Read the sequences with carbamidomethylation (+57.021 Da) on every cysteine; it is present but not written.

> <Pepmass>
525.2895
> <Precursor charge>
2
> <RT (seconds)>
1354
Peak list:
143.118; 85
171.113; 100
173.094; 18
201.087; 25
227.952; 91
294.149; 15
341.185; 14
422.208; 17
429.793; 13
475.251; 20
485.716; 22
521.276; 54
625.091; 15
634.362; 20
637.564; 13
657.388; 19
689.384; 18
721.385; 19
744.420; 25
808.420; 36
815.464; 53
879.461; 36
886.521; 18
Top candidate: VAASSIVQM(+15.99)K
Match confidence: secure, 99%
PTMs: oxidation on M9 | Chemical formula: C44H80N12O15S | Monoisotopic mass: 1048.5587 Da | Share of listed intensity explained: 58% | Bond coverage: 7 of 9 | Protein match: Proteasome subunit beta (Psmb2, G5C6E5) | Residues: 20-29 | Species: Heterocephalus glaber
What each peak is: 143.118 [a2], 171.113 [b2], 294.149 [y2], 422.208 [y3], 521.276 [y4], 634.362 [y5], 721.385 [y6], 808.420 [y7], 815.464 [y8-CH4SO], 879.461 [y8]

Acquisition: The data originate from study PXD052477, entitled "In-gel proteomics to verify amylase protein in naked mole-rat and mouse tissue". Organisms in this study: Mus musculus and Heterocephalus glaber. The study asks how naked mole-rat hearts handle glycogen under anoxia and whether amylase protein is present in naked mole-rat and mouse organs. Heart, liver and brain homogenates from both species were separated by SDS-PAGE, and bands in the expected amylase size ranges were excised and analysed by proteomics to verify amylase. Experimental condition: extract: in-gel tryptic digest. Peptides were produced with trypsin as the protease. Acquisition details: instrument Orbitrap Exploris 480, fragmentation HCD.